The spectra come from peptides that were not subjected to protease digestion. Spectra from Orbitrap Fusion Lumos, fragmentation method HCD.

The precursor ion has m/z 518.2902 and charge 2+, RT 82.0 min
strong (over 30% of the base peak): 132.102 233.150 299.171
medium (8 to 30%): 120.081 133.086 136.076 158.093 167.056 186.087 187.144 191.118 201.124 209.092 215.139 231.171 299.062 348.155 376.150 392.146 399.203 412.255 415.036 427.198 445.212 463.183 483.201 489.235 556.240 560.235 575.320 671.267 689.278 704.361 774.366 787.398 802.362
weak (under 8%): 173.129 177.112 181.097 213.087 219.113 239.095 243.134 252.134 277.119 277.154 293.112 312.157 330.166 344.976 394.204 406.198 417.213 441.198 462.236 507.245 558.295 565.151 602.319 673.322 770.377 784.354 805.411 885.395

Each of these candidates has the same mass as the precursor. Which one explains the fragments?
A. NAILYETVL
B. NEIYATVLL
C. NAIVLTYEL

Best fit: A
Matched fragment ions of the b and y series: 8 for A, 1 for B and 3 for C.

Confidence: secure, 99%
Peak labels:
132.10,y1
136.08,immonium Y
158.09,a2
186.09,b2
231.17,y2
299.17,b3
312.16,int(ETV-H2O)
330.17,int(ETV)
406.20,int(LYE)
412.26,b4
507.25,int(LYET)
558.30,b5-NH3
575.32,b5
704.36,b6
787.40,b7-H2O
805.41,b7